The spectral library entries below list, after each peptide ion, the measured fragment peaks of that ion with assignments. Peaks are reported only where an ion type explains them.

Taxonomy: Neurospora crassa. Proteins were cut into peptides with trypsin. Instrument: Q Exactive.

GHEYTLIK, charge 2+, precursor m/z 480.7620
110.072/58 (immonium H)
129.103/100 (y1-H2O)
130.087/84 (y1-NH3)
136.076/19 (immonium Y)
147.113/95 (y1)
167.093/26 (a2)
195.088/53 (b2)
260.197/30 (y2)
324.130/17 (b3)
570.231/14 (b5-H2O)
Assignment confidence: 95%

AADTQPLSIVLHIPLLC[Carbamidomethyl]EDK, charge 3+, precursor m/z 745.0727
101.072/18 (immonium Q)
110.072/38 (immonium H)
115.087/41 (a2)
129.103/28 (y1-H2O)
133.043/25 (immonium C(cam))
143.082/49 (b2)
147.113/20 (y1)
183.150/29 (int. PL-CO)
199.072/20 (int. DT-H2O)
201.124/20 (int. LS)
211.145/25 (int. PL)
217.083/27 (int. DT)
230.114/18 (a3)
251.151/15 (int. LH)
258.108/29 (b3)
262.141/16 (y2)
280.166/15 (int. PLS-H2O)
298.177/30 (int. PLS)
341.146/18 (b4-H2O)
359.156/20 (b4)
551.214/24 (y4)
664.299/15 (y5)
874.431/100 (y7)
987.519/23 (y8)
1124.578/25 (y9)
1237.663/15 (y10)
Assignment confidence: 99%